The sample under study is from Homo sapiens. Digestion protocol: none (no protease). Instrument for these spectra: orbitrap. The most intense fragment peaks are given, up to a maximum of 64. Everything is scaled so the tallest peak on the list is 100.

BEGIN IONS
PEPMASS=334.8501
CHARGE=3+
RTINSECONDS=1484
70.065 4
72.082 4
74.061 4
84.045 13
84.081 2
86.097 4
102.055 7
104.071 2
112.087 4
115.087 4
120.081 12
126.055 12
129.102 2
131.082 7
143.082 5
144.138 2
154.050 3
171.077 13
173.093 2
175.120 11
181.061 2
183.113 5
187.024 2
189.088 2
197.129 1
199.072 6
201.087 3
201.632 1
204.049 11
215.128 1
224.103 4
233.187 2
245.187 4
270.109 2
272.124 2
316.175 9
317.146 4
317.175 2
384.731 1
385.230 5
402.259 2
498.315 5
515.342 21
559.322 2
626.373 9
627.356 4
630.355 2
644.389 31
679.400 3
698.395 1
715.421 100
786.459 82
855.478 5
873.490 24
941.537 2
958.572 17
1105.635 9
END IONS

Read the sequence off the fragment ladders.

For the precursor at m/z 334.8501 in charge state 3+, the neutral mass is 1001.528 Da.

y ions: C-terminus first, starting mass water plus a proton (19.018):
y1 175.120: +156.102 = R
y3 402.259: +227.139 = tentatively A + R, or L/I + N, or Q + V, order unknown
y4 515.342: +113.083 = L/I
y5 644.389: +129.047 = E
y6 715.421: +71.032 = A
y7 786.459: +71.038 = A
y8 873.490: +87.031 = S
What remains between the final y ion and the whole peptide (MH+)? 129.05 = E

So far the sequence reads ESAAEL[gap 227.139]R, with masses in place of the unread parts. Any L could be I.

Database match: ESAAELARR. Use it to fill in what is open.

227.139 = AR (calculated 227.138)
Whole peptide: calculated 1001.525 Da, measured 1001.528.

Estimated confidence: 99%
Ions assigned: 84.045: Imm-E-H2O, 86.097: Imm-L/I, 102.055: a1, 112.087: Imm-R-NH3, 115.087: int. AA-CO, 143.082: int. AA, 173.093: int. AE-CO, 175.120: y1, 189.088: a2, 199.072: b2-H2O, 201.087: int. AE, 201.632: y3^2+, 270.109: b3-H2O, 272.124: int. AAE, 384.731: y7-H2O^2+, 385.230: y3-NH3, 402.259: y3, 498.315: y4-NH3, 515.342: y4, 626.373: y5-H2O, 627.356: y5-NH3, 644.389: y5, 698.395: y6-NH3, 715.421: y6, 786.459: y7, 855.478: y8-H2O, 873.490: y8